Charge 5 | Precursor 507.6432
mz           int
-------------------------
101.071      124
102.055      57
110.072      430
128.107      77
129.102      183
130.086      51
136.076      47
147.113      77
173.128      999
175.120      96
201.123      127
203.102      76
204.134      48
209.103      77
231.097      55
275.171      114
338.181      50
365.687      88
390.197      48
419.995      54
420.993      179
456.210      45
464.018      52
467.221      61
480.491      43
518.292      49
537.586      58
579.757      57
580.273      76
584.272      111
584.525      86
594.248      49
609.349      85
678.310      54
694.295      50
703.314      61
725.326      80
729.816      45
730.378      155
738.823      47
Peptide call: SITEAHSQAPETHESAQPDKDAGK - 90%
Mods: none | Explained intensity: 67% | Bond coverage: 8 of 23 | Protein's organism: Drosophila melanogaster | Precursor neutral mass: 2533.180 Da | Residues the ladder does not order: S1-I2, T3-A5, H6-Q17, P18-D19
Peaks accounted for: 101.07: Q immonium; 102.06: E immonium; 110.07: H immonium; 129.10: y1-H2O; 130.09: y1-NH3; 147.11: y1; 173.13: a2; 201.12: b2; 203.10: TE-CO internal; 204.13: y2; 209.10: AH internal; 231.10: TE internal; 275.17: y3; 365.69: y7^2; 390.20: y4; 456.21: PDKD internal; 518.29: y5; 594.25: PETHE internal; 678.31: y19^3; 730.38: y7

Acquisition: Sample: Drosophila melanogaster. Proteolytic enzyme: trypsin. Acquisition: HCD on Q Exactive.